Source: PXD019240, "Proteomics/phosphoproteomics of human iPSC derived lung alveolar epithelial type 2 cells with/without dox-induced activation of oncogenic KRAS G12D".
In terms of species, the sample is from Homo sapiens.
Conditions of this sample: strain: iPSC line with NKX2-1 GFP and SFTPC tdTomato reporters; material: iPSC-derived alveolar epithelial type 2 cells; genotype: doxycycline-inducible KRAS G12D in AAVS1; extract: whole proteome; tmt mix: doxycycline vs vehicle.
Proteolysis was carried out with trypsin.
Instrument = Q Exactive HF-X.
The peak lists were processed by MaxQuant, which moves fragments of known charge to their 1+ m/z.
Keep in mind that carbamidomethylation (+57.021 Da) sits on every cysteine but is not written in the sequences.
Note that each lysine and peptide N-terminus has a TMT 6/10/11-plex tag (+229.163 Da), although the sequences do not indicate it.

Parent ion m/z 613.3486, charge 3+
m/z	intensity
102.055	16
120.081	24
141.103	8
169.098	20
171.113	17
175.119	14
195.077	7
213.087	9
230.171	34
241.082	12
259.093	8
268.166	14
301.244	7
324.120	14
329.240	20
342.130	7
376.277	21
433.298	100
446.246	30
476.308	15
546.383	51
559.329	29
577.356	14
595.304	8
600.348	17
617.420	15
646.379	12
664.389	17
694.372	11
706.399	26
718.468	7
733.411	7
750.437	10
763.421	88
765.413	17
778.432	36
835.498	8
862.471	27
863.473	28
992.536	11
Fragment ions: y1+ +K = 376.277, y2+ +G = 433.298, y3+ +I = 546.383, y4+ +A = 617.420, y5+ +T = 718.468, b2+ +TD = 446.246, b3+ +I = 559.329, b4+ +F = 706.399, b5+ +G = 763.421, internal IG = 171.113, internal EE-H2O = 241.082, internal EE = 259.093, immonium E = 102.055, immonium F = 120.081, whole tag = 230.171
Top hit: TDIFGVEETAIGK, almost certain, 99%
Mods: only the fixed ones; Monoisotopic mass: 1837.0239 Da; Error: +0.1 ppm; Matched intensity: 57%; Backbone bonds with an ion: 9 of 12; Observed mass: 1837.024 Da